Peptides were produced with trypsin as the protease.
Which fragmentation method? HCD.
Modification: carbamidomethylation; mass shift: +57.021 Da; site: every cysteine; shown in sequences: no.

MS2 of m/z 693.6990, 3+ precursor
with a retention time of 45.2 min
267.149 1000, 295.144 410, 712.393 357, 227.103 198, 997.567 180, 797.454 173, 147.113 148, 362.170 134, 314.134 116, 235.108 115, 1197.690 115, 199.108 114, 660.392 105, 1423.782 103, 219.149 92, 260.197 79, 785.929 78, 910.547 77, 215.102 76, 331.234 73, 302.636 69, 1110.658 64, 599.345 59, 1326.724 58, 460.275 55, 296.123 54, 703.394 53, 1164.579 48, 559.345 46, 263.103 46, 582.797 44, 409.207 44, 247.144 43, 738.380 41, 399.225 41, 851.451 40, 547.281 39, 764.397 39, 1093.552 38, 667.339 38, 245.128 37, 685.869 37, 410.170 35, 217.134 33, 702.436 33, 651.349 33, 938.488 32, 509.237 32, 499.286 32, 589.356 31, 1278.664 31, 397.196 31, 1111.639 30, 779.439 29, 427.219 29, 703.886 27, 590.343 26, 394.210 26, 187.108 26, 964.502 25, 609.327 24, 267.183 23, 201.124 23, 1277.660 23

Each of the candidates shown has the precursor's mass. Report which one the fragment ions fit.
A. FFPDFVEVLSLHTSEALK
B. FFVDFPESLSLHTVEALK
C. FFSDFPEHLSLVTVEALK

It's B: FFVDFPESLSLHTVEALK.

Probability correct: 99%
Peak labels: 147.113 (y1); 260.197 (y2); 331.234 (y3); 460.275 (y4); 559.345 (y5); 660.392 (y6); 797.454 (y7); 399.225 (y7++); 910.547 (y8); 997.567 (y9); 499.286 (y9++); 1110.658 (y10); 1197.690 (y11); 599.345 (y11++); 1326.724 (y12); 1423.782 (y13); 712.393 (y13++); 785.929 (y14++); 295.144 (b2); 394.210 (b3); 509.237 (b4); 779.439 (y7-H2O); 590.343 (y11-H2O++); 703.394 (y13-H2O++); 703.886 (y13-NH3++); 267.149 (a2); 187.108 (internal-VD-CO); 199.108 (internal-PE-CO); 201.124 (internal-SL); 215.102 (internal-VD); 217.134 (internal-FP-CO); 219.149 (internal-FV-CO); 227.103 (internal-PE); 235.108 (internal-DF-CO); 245.128 (internal-FP); 247.144 (internal-FV); 263.103 (internal-DF); 296.123 (internal-PES-H2O); 314.134 (internal-PES); 362.170 (internal-FVD); 427.219 (internal-PESL)